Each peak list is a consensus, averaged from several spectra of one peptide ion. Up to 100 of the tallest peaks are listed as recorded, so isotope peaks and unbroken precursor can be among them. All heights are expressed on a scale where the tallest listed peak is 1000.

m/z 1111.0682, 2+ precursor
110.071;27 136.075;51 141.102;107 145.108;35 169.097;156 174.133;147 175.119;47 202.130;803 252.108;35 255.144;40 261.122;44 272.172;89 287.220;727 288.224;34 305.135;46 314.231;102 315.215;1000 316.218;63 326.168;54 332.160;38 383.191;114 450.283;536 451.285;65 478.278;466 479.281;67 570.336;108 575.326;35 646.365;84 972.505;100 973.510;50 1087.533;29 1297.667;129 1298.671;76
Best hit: [iTRAQ4plex]-GIYPAVDPLDSTSTM[Oxidation]LQPR [90%]
Mods: an iTRAQ 4-plex tag on the N-terminus and oxidation on M15
Chemical formula: C94[13C]3H157N24[15N]O32S
Calculated mass: 2220.1218 Da
Explained intensity: 94%
Bonds covered: 7 of 18
Protein match: ATP synthase subunit beta, chloroplastic (atpB, P19366)
Protein positions: 360-378
Order not fixed by the main ion series: V6-Q17
Identified fragments: 315.215 [b2]; 202.130 [b1]; 287.220 [a2]; 450.283 [a3]; 478.278 [b3]; 169.097 [internal-PA]; 174.133 [a1]; 1297.667 [y12-CH4SO]; 383.191 [internal-PAVD]; 141.102 [internal-PA-CO]; 972.505 [y9-CH4SO]; 272.172 [y2]; 646.365 [b5]; 1298.671 [y12-CH4SO iso1]; 479.281 [b3 iso1]; 451.285 [a3 iso1]; 316.218 [b2 iso1]; 326.168 [internal-DPL]; 136.075 [imm. Y]; 973.510 [y9-CH4SO iso1]; 175.119 [y1]; 261.122 [internal-YP]; 255.144 [y2-NH3]; 332.160 [internal-YPA]; 145.108 [intact tag]; 575.326 [b4]; 288.224 [a2 iso1]; 1087.533 [y10-CH4SO]

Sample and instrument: The analysed material came from Arabidopsis thaliana. How were the ions fragmented? By HCD.